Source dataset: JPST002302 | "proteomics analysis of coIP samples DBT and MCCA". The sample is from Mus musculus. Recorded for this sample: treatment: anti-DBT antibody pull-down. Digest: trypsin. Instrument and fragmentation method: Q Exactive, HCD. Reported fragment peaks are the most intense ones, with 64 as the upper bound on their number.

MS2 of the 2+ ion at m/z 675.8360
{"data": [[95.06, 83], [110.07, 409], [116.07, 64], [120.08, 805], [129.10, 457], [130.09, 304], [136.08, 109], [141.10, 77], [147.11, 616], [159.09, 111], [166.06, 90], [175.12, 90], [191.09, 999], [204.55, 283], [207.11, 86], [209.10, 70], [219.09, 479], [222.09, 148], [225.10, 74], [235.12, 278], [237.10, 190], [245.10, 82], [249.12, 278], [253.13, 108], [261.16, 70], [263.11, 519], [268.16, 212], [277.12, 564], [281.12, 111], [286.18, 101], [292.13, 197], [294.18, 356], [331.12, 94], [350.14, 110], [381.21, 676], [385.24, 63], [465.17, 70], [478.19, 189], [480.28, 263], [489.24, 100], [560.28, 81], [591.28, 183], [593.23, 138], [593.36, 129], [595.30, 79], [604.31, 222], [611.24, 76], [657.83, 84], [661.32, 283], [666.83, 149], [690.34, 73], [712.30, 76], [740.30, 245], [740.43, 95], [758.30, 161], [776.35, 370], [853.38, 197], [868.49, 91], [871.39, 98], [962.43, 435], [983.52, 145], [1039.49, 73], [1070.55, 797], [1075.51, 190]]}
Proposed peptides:
1) [Acetyl]-THSDQFLVSFK (0.90)
Molecular formula: C62H91N15O19
Theoretical neutral mass: 1349.6616 Da
Precursor error: -3.0 ppm
Explained intensity: 55%
Bonds covered: 10 of 10
Species: Mus musculus
Precursor neutral mass: 1349.657 Da
Order not shown by the fragments: none
Peak labels: {"H immonium": 110.07, "a1": 116.07, "F immonium": 120.08, "y1-H2O": 129.10, "y1-NH3": 130.09, "y1": 147.11, "int HS": 225.10, "a2": 253.13, "int FL": 261.16, "b2-H2O": 263.11, "b2": 281.12, "y2": 294.18, "int SDQ": 331.12, "b3-H2O": 350.14, "y3": 381.21, "b4-H2O": 465.17, "int SDQF": 478.19, "y4": 480.28, "b5-H2O": 593.23, "y5": 593.36, "y10-H2O++": 595.30, "y10++": 604.31, "b5": 611.24, "parent-H2O++": 666.83, "b6-H2O": 740.30, "y6": 740.43, "b6": 758.30, "b7-H2O": 853.38, "y7": 868.49, "b7": 871.39, "y8": 983.52, "b9-H2O": 1039.49, "y9": 1070.55}